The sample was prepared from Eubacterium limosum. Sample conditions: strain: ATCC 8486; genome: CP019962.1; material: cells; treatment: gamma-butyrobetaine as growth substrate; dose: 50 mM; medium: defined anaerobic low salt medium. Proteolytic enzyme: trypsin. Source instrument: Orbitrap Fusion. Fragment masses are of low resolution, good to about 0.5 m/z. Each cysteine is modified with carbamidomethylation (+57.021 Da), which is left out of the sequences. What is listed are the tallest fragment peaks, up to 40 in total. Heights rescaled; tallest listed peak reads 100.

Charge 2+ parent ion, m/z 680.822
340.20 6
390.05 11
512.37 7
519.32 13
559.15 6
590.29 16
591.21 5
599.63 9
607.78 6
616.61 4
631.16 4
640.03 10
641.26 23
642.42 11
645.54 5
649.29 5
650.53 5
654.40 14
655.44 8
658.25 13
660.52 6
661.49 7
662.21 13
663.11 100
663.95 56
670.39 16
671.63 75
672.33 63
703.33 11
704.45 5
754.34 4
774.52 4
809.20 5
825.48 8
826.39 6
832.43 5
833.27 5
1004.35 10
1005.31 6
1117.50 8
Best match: QDIGDELAEGSAR
Confidence in the match: 0.99
Formula: C54H89N17O24 | Calculated monoisotopic mass: 1359.6266 Da | Explained intensity: 39%
Fragment assignments: 671.63 = prec-H2O^2 | 641.26 = b6-NH3 | 590.29 = y6 | 658.25 = b6 | 519.32 = y5 | 703.33 = y7 | 390.05 = y4 | 642.42 = b6-NH3 isotope | 1004.35 = y10 | 1117.50 = y11 | 607.78 = y12-H2O^2 | 340.20 = b3-NH3 | 559.15 = y11^2 | 1005.31 = y10 isotope | 591.21 = y6 isotope | 832.43 = y8 | 704.45 = y7 isotope | 754.34 = b7-NH3